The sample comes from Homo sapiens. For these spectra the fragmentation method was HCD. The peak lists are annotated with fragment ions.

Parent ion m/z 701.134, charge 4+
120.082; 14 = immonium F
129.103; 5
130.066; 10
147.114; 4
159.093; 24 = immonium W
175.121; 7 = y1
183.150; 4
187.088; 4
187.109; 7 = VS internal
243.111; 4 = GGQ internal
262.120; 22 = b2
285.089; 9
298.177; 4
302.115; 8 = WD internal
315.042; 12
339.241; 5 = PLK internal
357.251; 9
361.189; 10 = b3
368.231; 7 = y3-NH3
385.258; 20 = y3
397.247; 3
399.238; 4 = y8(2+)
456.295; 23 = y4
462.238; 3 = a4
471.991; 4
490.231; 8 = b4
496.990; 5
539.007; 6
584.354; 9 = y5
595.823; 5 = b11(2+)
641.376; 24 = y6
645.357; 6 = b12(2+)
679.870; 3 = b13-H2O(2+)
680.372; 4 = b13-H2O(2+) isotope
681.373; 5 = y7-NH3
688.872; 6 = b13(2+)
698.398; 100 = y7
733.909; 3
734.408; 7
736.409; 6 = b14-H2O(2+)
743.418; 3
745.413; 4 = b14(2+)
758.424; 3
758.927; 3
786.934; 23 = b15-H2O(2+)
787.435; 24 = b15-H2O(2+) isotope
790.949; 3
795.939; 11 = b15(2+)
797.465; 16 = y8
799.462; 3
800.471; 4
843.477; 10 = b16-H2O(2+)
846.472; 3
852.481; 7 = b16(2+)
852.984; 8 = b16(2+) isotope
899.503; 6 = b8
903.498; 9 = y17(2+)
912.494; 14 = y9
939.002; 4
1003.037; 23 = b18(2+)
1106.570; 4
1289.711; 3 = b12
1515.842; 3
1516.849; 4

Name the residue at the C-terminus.
The residue is arginine (R).

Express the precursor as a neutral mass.
Applying (m/z − 1.00728) × 4 yields 2800.507 Da.

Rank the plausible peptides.
FNVEPLKAPGHVSLTLWDVGGQAPLR, probability 99%

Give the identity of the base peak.
The peak at m/z 698.398 is y7: the last 7 residues (GGQAPLR), charge 1+.

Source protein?
ADP-ribosylation factor-like protein 11 (ARL11, Q969Q4), residues 46 to 71.

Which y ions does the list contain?
y1, y3, y4, y5, y6, y7, y8, y9 and y17.

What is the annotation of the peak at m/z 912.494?
The m/z 912.494 peak is y9, meaning the last 9 residues (DVGGQAPLR), charge 1+.